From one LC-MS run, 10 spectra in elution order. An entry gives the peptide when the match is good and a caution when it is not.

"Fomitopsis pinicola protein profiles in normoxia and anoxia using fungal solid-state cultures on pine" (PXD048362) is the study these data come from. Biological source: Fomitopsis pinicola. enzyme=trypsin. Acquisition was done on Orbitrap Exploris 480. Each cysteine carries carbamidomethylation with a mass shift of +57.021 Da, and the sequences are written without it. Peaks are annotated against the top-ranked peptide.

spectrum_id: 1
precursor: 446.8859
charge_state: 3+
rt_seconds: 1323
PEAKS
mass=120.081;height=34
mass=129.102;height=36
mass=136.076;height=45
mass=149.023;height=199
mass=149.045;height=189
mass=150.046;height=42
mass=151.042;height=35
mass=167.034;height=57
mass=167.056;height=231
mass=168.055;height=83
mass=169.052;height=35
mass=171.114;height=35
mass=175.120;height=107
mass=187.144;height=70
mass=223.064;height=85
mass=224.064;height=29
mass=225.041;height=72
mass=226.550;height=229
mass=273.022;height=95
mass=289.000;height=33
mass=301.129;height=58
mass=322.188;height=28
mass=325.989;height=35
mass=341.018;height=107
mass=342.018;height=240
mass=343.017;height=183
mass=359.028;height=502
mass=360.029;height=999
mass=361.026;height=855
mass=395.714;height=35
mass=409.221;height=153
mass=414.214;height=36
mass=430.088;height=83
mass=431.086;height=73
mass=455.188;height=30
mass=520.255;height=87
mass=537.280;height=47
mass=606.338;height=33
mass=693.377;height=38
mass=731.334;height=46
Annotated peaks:
120.08,immonium F
136.08,immonium Y
175.12,y1
322.19,y2
409.22,y3
414.21,b3
520.26,y4-NH3
537.28,y4
731.33,b6
Proposed peptides:
#1 LYHTTDAQSFR - 90%
Theoretical neutral mass: 1337.6364 Da; Matched intensity: 11%

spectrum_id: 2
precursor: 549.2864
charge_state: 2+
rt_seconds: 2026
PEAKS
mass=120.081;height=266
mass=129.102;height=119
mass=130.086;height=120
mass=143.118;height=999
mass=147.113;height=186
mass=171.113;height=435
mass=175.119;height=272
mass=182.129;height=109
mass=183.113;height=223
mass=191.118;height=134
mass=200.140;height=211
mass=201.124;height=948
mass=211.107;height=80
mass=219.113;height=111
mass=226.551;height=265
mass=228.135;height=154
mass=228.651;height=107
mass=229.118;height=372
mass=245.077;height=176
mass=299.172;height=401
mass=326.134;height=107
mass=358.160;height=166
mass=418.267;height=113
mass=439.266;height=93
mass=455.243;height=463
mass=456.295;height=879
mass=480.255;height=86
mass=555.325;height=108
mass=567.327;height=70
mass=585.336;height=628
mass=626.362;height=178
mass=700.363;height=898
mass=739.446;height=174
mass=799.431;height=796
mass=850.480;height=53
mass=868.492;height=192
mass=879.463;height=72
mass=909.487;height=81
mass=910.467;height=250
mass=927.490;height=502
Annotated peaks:
120.08,immonium F
129.10,y1-H2O
130.09,y1-NH3
147.11,y1
191.12,a2
219.11,b2
879.46,y8
Proposed peptides:
#1 FAAAYEQGIK - 60%
Probable second peptide in the scan: AVQVDEPALR/2 at m/z 549.30, with b2 171.11, y1 175.12, b3 299.17, y4 456.30, y5 585.34, y6 700.36, y7 799.43, y8 927.49

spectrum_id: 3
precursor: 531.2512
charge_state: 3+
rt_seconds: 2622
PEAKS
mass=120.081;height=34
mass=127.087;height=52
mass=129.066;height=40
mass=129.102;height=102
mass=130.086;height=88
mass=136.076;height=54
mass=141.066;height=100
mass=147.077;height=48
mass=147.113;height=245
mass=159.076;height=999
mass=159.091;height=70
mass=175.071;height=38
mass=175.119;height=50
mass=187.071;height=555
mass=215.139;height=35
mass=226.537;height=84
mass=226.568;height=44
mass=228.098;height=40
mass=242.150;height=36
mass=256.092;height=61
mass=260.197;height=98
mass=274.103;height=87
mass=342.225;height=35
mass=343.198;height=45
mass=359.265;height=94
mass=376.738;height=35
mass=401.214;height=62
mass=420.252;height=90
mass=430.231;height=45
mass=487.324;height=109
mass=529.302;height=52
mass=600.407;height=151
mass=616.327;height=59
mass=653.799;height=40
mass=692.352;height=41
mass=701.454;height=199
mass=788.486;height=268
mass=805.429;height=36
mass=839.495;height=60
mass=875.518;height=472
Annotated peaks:
120.08,immonium F
159.09,immonium W
175.12,y1
401.21,y3
653.80,y11(2+)
Proposed peptides:
#1 VWGEDAEEFKPER - 90%
Theoretical neutral mass: 1590.7314 Da; Matched intensity: 5%
Probable second peptide in the scan: DASSTLQVIK/2 at m/z 531.30, with y1 147.11, b2 187.07, y2 260.20, b3 274.10, y3 359.27, y4 487.32, y5 600.41, y6 701.45, y7 788.49, y8 875.52

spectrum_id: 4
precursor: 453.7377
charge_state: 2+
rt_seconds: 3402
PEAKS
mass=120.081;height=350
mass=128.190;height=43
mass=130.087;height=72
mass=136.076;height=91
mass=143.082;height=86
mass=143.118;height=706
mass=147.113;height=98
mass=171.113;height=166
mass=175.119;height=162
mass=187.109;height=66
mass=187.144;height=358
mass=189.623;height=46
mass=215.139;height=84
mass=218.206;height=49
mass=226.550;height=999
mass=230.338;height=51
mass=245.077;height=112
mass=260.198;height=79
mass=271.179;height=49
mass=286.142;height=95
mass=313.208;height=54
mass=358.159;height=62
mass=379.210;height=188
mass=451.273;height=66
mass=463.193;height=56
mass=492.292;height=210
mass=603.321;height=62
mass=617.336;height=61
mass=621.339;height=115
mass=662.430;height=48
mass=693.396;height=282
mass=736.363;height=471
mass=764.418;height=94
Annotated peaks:
120.08,immonium F
143.12,a2
171.11,b2
175.12,y1
245.08,internal DE
286.14,b3
358.16,internal LDE
379.21,y3
492.29,y4
603.32,y5-H2O
621.34,y5
736.36,y6
Proposed peptides:
#1 GLDELGFR - 99%
Theoretical neutral mass: 905.4607 Da; Matched intensity: 49%

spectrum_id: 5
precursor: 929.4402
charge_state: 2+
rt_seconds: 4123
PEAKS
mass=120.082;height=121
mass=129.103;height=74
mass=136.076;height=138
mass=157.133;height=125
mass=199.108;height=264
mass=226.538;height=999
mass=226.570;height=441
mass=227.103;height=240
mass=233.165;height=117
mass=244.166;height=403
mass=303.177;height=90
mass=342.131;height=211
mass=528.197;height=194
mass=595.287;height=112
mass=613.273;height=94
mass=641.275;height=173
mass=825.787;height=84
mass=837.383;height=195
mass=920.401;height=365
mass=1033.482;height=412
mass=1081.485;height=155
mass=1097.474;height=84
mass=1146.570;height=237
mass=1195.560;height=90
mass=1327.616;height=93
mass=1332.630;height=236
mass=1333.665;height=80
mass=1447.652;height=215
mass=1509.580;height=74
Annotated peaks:
129.10,y1-H2O
157.13,a2
244.17,y2
342.13,internal PED
528.20,internal PEDGE
641.28,internal PEDGEL
837.38,y14(2+)
920.40,y7
1033.48,y8
1146.57,y9
1332.63,y11
1447.65,y12
Proposed peptides:
#1 ALPEDGELICCELNPK - 90%
Theoretical neutral mass: 1856.8648 Da; Matched intensity: 46%

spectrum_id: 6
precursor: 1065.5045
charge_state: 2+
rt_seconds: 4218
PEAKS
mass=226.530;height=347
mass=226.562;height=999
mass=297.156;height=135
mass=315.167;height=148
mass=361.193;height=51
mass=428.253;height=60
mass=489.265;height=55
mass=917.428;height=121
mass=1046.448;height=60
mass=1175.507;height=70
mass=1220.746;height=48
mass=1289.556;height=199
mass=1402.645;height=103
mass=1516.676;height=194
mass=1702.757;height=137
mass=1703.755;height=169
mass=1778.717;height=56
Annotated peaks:
297.16,b3-H2O
315.17,b3
361.19,y2
428.25,b4
489.27,y4
917.43,y8
1046.45,y9
1175.51,y10
1289.56,y11
1402.65,y12
1516.68,y13
1702.76,y14
1703.76,y14 iso1
Proposed peptides:
#1 VSQIWNLNEEGEQNGAWR - 99%
Theoretical neutral mass: 2128.9926 Da; Matched intensity: 51%

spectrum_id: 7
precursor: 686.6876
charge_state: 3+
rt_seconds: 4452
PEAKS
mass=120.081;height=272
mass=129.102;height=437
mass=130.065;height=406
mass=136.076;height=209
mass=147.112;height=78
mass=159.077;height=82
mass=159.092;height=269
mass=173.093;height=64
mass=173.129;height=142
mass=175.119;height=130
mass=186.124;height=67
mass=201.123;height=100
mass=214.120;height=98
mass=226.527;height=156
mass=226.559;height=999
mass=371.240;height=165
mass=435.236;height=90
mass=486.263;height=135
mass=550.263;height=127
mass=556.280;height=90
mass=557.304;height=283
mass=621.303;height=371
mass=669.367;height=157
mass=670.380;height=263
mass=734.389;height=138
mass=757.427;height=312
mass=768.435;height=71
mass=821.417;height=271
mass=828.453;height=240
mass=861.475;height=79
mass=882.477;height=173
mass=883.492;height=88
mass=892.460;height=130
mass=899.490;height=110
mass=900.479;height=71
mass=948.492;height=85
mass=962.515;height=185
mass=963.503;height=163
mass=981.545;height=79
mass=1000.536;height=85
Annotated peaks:
120.08,immonium F
136.08,immonium Y
159.09,immonium W
175.12,y1
371.24,y3-CH4SO
435.24,y3
550.26,y4
557.30,y5-CH4SO
621.30,y5
734.39,y6
757.43,y7-CH4SO
821.42,y7
828.45,y8-CH4SO
892.46,y8
963.50,y9
Proposed peptides:
#1 LKQQYFWTAASLADIM[+15.9949]R - 99%
Theoretical neutral mass: 2057.0404 Da; Matched intensity: 42%
Probable second peptide in the scan: RGNEVIVNVITGSVELSAAK/3 at m/z 686.05, with y1 147.11, b6 669.37, b7 768.44, y9 861.48, b8 882.48, y10 962.52, b9 981.55

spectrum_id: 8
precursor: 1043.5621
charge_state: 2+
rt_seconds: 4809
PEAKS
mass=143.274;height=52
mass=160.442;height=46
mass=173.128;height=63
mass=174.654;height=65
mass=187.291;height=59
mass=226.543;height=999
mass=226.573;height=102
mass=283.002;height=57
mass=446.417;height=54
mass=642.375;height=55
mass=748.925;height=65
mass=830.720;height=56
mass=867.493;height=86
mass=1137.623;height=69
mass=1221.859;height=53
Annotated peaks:
173.13,a2
642.38,y6
867.49,y8
1137.62,y11
Proposed peptides:
#1 SILSSYNALGVNPQPVDLAK - 60%

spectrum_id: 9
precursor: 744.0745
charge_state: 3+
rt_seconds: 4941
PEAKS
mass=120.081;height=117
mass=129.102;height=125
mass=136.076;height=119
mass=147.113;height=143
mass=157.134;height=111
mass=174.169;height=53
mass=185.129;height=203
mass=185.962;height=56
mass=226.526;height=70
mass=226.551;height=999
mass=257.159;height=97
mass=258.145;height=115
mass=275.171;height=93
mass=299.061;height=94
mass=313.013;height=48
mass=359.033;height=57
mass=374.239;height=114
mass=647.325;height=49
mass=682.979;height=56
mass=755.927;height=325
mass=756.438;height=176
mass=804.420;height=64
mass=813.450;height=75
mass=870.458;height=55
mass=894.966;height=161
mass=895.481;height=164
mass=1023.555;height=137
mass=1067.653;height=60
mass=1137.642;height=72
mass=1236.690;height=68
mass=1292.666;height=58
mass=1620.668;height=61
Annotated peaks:
129.10,y1-H2O
136.08,immonium Y
147.11,y1
157.13,a2
185.13,b2
257.16,y2-H2O
258.15,y2-NH3
275.17,y2
374.24,y3
755.93,y14(2+)
813.45,y15(2+)
894.97,y16(2+)
1023.56,y19(2+)
Proposed peptides:
#1 LATGVYDPARTDEIVAALVQK - 90%
Theoretical neutral mass: 2229.2005 Da; Matched intensity: 43%

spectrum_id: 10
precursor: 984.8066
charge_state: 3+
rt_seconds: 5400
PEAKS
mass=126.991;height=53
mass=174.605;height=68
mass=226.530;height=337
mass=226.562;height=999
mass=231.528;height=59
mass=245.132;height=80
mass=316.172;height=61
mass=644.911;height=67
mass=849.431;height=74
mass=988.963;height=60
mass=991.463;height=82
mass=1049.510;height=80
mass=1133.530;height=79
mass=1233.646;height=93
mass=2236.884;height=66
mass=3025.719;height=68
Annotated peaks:
245.13,b2
316.17,b3
849.43,y8
1049.51,y10
1133.53,y21(2+)
1233.65,y12
Proposed peptides:
#1 LMAEELGLDINDEEFAIAEAESKEASK - 60%